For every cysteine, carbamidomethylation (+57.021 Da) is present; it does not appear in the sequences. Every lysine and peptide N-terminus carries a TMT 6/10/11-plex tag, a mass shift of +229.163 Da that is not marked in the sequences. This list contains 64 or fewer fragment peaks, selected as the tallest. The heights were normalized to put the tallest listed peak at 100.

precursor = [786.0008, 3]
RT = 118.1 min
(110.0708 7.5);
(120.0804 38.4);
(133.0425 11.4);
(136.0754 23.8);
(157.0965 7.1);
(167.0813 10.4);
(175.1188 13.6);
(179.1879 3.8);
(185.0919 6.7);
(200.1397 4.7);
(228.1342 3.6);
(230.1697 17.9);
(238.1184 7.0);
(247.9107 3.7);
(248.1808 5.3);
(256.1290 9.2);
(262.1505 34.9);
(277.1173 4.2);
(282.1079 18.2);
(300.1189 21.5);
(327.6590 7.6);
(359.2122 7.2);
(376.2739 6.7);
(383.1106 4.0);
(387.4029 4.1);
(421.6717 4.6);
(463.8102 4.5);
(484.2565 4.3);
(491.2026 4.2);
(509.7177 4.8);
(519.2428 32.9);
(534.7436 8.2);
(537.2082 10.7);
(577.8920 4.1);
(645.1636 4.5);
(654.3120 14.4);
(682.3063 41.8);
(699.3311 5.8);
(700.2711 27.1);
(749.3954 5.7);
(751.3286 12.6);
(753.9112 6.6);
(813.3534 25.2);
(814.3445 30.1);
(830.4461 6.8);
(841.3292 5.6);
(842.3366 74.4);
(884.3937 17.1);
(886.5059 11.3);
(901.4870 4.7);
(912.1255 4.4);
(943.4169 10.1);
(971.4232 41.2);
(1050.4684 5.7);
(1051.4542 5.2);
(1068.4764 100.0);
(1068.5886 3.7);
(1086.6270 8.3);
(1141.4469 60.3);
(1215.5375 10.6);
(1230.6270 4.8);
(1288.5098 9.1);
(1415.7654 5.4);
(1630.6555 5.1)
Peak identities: {"y1": 175.12, "y2": 262.15, "y4": 537.21, "y5": 700.27, "y6": 813.35, "y7": 884.39, "y8": 971.42, "y9": 1068.48, "y9++": 534.74, "y10": 1215.54, "b1": 359.21, "b2": 519.24, "b3": 682.31, "b4": 842.34, "b7": 1141.45, "b8": 1288.51, "y9-H2O": 1050.47, "y9-NH3": 1051.45, "a3": 654.31, "a4": 814.34, "int PS-CO": 157.10, "int PS-H2O": 167.08, "int PS": 185.09, "int PSA-H2O": 238.12, "int PSA": 256.13, "int PSD-H2O": 282.11, "int PSD": 300.12, "Imm-F": 120.08, "Imm-C(cam)": 133.04, "Imm-Y": 136.08, "cleaved tag": 230.17}
Putative peptide: ECYCPSDFPSALYCDSR
Certainty: 0.99
Mods: only the fixed ones
Chemical formula: C97[13C]4H147N24[15N]O34S3
Precursor mass error: -0.1 ppm
Cleavages seen: 13 of 16
Protein match: LRRNT domain-containing protein (PRELP, A0ABI7XYS0)
Organism: Felis catus
Measured neutral mass: 2354.981 Da

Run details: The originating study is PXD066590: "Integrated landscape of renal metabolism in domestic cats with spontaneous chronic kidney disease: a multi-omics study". Species of origin: Felis catus. Sample details: material: kidney cortex. Digested with trypsin. Data were collected on Orbitrap Fusion Lumos.